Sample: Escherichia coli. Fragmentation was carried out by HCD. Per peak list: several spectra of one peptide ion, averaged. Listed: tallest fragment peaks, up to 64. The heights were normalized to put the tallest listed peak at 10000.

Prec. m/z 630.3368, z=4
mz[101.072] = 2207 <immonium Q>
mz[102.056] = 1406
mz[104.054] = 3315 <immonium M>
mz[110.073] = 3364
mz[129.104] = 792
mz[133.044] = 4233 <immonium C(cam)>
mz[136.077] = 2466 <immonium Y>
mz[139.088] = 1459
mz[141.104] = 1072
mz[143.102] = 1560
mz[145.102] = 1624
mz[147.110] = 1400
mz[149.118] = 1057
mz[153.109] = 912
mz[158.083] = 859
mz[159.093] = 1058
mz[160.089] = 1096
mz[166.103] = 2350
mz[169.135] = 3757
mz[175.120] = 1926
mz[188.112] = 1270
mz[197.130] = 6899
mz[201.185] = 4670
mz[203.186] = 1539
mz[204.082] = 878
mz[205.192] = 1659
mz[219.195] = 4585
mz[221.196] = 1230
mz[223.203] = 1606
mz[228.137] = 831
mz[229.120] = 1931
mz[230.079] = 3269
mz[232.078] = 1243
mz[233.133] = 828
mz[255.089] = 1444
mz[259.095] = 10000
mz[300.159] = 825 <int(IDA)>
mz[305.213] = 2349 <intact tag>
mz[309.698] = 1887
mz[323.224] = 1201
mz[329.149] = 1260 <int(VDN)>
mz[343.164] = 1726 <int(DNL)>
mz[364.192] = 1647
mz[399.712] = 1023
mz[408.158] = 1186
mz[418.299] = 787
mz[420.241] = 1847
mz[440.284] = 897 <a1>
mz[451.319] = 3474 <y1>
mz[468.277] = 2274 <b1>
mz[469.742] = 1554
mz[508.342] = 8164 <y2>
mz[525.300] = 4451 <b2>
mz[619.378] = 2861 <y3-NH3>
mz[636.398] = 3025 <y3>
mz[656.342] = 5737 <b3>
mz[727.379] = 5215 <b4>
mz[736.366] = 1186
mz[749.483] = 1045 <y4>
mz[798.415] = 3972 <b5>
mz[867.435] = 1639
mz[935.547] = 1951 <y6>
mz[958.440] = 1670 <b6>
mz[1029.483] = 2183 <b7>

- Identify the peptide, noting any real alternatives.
  [iTRAQ8plex]-YGMAAC[Carbamidomethyl]AVDNLIDALQGK[iTRAQ8plex]
Probability correct: 0.99

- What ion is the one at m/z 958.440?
  m/z 958.440 is assigned as b6, that is, the first 6 residues (YGMAAC), charge 1+.

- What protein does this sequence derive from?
  Glyoxylate/hydroxypyruvate reductase B (ghrB, P37666), residues 295 to 312.